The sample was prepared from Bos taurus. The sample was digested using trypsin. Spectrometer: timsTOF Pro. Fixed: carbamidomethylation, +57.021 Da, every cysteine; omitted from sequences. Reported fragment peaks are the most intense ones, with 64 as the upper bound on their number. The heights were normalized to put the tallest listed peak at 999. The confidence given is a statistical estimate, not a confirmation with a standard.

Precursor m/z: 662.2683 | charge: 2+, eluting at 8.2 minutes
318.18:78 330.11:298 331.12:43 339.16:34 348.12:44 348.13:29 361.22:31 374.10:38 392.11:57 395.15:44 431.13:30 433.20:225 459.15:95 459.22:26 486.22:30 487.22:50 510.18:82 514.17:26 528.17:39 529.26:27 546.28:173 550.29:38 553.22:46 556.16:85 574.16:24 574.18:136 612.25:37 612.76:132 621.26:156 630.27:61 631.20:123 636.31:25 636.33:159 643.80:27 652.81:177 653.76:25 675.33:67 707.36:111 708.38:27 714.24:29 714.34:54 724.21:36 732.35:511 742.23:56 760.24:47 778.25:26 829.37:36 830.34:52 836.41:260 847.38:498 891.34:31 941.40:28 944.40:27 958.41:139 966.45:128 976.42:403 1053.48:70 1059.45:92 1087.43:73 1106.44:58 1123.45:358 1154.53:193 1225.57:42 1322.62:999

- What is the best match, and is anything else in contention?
  EAM(+15.99)EDGEIDGNK
Probability correct: 99%

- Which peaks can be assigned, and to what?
  y3 (318.18) | y4 (433.20) | y5 (546.28) | y6 (675.33) | y7 (732.35) | y8 (847.38) | y9 (976.42) | y10 (1123.45) | b3 (348.12) | b7 (778.25) | b8 (891.34) | y5-NH3 (529.26) | y7-H2O (714.34) | y8-H2O (829.37) | y8-NH3 (830.34) | y9-H2O (958.41) | y10-CH4SO (1059.45) | y10-H2O++ (553.22) | b3-H2O (330.11) | b4-H2O (459.15) | b5-H2O (574.18) | b6-H2O (631.20) | b7-H2O (760.24) | prec-CH4SO++ (630.27) | prec-NH3++ (653.76) | int. M(+15.99)ED-H2O (374.10) | int. M(+15.99)ED (392.11)

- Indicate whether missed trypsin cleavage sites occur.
  No missed cleavages.